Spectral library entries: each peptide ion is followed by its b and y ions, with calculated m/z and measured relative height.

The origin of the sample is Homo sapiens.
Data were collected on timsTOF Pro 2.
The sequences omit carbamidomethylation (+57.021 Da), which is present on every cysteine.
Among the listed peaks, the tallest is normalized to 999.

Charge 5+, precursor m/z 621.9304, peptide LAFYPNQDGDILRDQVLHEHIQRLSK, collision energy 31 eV
332.197 679 b3
441.269 588 y7^2
495.260 657 b4
574.320 999 y9^2
630.862 708 y10^2
631.389 194 y5
706.356 731 b6
744.473 348 y6
881.532 451 y7

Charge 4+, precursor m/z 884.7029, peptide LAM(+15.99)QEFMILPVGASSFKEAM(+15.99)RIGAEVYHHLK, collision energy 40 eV
332.164 714 b3
460.222 975 b4
589.265 706 b5
736.333 626 b6
867.374 999 b7
980.458 975 b8
1093.542 389 b9
1095.560 975 y19^2
1190.595 595 b10
1222.131 642 y22^2

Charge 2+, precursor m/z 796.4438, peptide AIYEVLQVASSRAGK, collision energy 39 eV
348.192 569 b3
431.272 517 y4
477.234 999 b4
518.305 473 y5
576.303 729 b5
605.337 352 y6
676.374 642 y7
689.387 613 b6
775.442 671 y8
817.445 116 b7
903.501 304 y9
916.514 275 b8
1016.585 478 y10
1115.653 381 y11
1244.696 193 y12

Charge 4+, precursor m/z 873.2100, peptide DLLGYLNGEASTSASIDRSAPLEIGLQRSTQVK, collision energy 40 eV
229.118 526 b2
342.202 440 b3
374.240 408 y3
399.224 999 b4
480.285 414 y8^2
562.287 618 b5
675.371 736 b6
718.421 480 y6
789.414 723 b7
846.436 79 b8
975.478 302 b9
1016.585 519 y9
1128.619 467 y21^2
1222.659 276 y23^2
1258.177 486 y24^2
1258.711 486 y11
1322.677 381 b26^2
1351.209 361 y26^2
1408.231 408 y27^2

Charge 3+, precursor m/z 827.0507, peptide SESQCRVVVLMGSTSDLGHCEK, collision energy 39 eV
304.114 412 b3
315.637 889 y5^2
372.179 556 y6^2
374.656 257 b6^2
424.190 556 b7^2
436.186 534 y3
473.208 420 y8^2
473.724 882 b8^2
523.258 973 b9^2
523.732 538 y9^2
567.248 371 y10^2
573.245 340 y4
579.800 352 b10^2
592.203 235 b5
595.759 586 y11^2
630.266 711 y5
645.321 454 b11^2
661.279 333 y12^2
673.831 969 b12^2
717.347 38 b13^2
717.821 431 y13^2
743.350 333 y6
748.304 220 b6
767.355 768 y14^2
767.871 231 b14^2
811.387 397 b15^2
847.373 254 b7
858.377 538 y7
868.901 352 b16^2
944.474 314 y17^2
945.409 636 y8
946.441 935 b8
1022.483 363 b19^2
1024.490 356 y18^2
1045.510 999 b9
1046.457 666 y9
1102.498 269 b20^2
1132.035 314 y20^2
1133.489 299 y10
1158.594 530 b10
1167.020 477 b21^2
1190.511 522 y11
1289.634 95 b11
1321.551 178 y12
1433.688 356 b13
1434.635 95 y13
1533.704 178 y14

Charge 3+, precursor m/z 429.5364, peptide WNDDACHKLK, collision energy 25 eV
260.197 604 y2
378.713 899 y6^2
388.292 417 y3
493.740 927 y8^2
531.183 467 b4
550.761 999 y9^2
685.381 747 y5
756.419 510 y6
871.445 769 y7
986.472 518 y8

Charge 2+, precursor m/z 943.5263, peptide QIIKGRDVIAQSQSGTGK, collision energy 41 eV
355.234 928 b3
362.203 678 y4
449.235 999 y5
976.506 339 y10
1075.574 767 y11
1094.668 80 b10
1644.903 223 y16

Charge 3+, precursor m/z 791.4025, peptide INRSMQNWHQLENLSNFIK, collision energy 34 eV
260.197 365 y2
407.265 455 y3
471.267 352 b4
521.308 322 y4
584.277 999 b9^2
602.308 232 b5
608.340 431 y5
648.307 515 b10^2
671.859 800 y11^2
704.849 640 b11^2
721.424 312 y6
730.366 289 b6
764.899 329 y12^2
769.370 415 b12^2
821.920 359 y13^2
826.392 285 b13^2
835.467 388 y7
844.409 475 b7
882.934 448 b14^2
926.450 256 b15^2
964.510 279 y8
983.471 212 b16^2
994.986 302 y16^2
1030.489 601 b8
1057.005 289 b17^2
1077.594 292 y9
1113.547 189 b18^2
1167.548 339 b9
1205.652 206 y10
1295.606 196 b10
1342.711 103 y11

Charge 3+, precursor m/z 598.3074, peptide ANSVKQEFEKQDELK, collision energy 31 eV
260.197 338 y2
273.119 391 b3
372.188 199 b4
379.196 368 b7^2
380.714 503 y6^2
389.239 361 y3
504.266 105 y4
517.251 395 b9^2
518.769 324 y8^2
583.290 310 y9^2
632.325 179 y5
647.320 466 y10^2
702.841 513 b12^2
711.367 395 y11^2
757.384 523 b7
760.420 297 y6
760.901 915 y12^2
767.363 476 b13^2
804.417 999 y13^2
823.905 250 b14^2
861.439 307 y14^2
889.463 331 y7
904.452 317 b8
1033.495 125 b9
1036.531 300 y8
1161.590 67 b10
1165.573 263 y9
1293.632 169 y10